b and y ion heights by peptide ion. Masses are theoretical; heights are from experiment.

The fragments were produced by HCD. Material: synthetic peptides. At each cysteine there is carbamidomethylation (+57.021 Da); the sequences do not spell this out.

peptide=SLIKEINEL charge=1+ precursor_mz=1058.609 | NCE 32
[201.123, 280] b2; [314.207, 240] b3; [442.302, 150] b4;
[571.345, 1000] b5; [684.429, 520] b6; [745.409, 370] y6;
[798.472, 110] b7; [858.493, 70] y7; [927.515, 160] b8

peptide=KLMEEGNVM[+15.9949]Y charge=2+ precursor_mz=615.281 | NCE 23
[182.081, 320] y1; [242.186, 30] b2; [329.117, 600] y2;
[373.227, 60] b3; [401.692, 50] b7++; [428.185, 90] y3;
[451.226, 270] b8++; [502.269, 80] b4; [524.744, 460] b9++;
[599.249, 50] y5; [631.312, 90] b5; [688.333, 30] b6;
[728.292, 50] y6; [802.376, 330] b7; [857.335, 40] y7;
[901.445, 1000] b8; [988.375, 30] y8; [1048.480, 460] b9

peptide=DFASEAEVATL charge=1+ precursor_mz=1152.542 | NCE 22
[334.140, 30] b3; [421.172, 20] b4; [532.298, 40] y5;
[550.214, 70] b5; [603.335, 40] y6; [621.251, 200] b6;
[750.294, 700] b7; [819.409, 30] y8; [849.362, 1000] b8;
[920.400, 800] b9; [1021.447, 460] b10

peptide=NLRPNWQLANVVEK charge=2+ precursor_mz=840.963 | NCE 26
[147.113, 250] y1; [276.155, 250] y2; [375.224, 500] y3;
[384.235, 250] b3; [547.299, 250] b9++; [604.320, 500] b10++;
[653.854, 1000] b11++; [909.469, 250] b7; [1022.553, 250] b8;
[1405.770, 500] b12